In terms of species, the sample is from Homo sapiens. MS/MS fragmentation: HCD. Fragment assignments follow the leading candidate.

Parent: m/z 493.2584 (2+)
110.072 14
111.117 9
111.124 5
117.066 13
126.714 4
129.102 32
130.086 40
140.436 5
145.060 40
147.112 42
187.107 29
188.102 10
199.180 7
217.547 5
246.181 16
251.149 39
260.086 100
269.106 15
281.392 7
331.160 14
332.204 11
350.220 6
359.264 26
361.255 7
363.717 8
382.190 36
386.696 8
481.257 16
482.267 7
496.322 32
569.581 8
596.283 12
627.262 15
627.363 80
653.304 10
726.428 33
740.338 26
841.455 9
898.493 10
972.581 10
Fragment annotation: 147.112: y1 +K, 246.181: y2 +V, 359.264: y3 +L, 496.322: y4 +H, 627.363: y5 +M, 726.428: y6 +V, 363.717: y6 2+, 841.455: y7 +D, 145.060: b2 +SG, 260.086: b3 +D, 740.338: b7, 129.102: y1-H2O, 130.086: y1-NH3, 117.066: a2, 251.149: int. HL, 269.106: int. MH, 350.220: int. HLV, 382.190: int. MHL, 481.257: int. VMHL, 110.072: Imm-H
Top candidate: SGDVMHLVK
Certainty: 99%
Modified residues: none; Mass error: -4.1 ppm; Bonds covered: 7 of 8; Organism: Homo sapiens; Measured neutral mass: 984.502 Da; Order taken from the database: S1-G2